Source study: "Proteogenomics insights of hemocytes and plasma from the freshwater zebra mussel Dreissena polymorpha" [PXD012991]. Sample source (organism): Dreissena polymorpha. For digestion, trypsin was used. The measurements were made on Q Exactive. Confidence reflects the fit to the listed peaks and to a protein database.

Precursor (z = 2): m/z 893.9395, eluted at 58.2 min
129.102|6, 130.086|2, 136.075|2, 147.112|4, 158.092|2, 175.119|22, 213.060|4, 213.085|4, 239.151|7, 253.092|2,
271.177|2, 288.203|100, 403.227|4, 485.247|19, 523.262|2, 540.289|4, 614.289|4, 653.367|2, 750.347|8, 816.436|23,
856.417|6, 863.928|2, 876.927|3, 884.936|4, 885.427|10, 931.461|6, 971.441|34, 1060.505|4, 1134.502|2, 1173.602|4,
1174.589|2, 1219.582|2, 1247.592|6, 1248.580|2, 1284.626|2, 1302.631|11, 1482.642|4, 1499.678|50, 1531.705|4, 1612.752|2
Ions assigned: 288.203: y(2), 1499.678: b(12), 971.441: b(8), 816.436: y(6), 175.119: y(1), 485.247: b(4), 1302.631: y(10), 885.427: precursor-NH3^2+, 750.347: b(12)^2+, 239.151: b(2)-NH3, 931.461: y(7), 1247.592: b(10), 856.417: b(7), 540.289: y(4), 884.936: precursor-H2O^2+, 1060.505: y(8), 614.289: b(5), 403.227: y(3), 1482.642: b(12)-NH3, 1531.705: y(12), 1134.502: b(9), 1612.752: b(13), 1284.626: y(10)-H2O, 136.075: immonium Y, 271.177: y(2)-NH3, 653.367: y(5), 253.092: internal HD, 523.262: y(4)-NH3, 158.092: y(1)-NH3
Plausible peptides:
* VRNDELEDYLHDIR, 99%
PTMs: none | Chemical formula: C76H119N23O27 | Calculated mass: 1785.8646 Da | Error: -0.1 ppm | Intensity explained: 91% | Bond coverage: 11 of 13 | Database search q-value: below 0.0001 | Source protein: Myosin motor domain-containing protein (DPMN_026642, A0A9D4RDQ0) | Protein positions: 808-821 | Taxon: Dreissena polymorpha | Precursor neutral mass: 1785.864 Da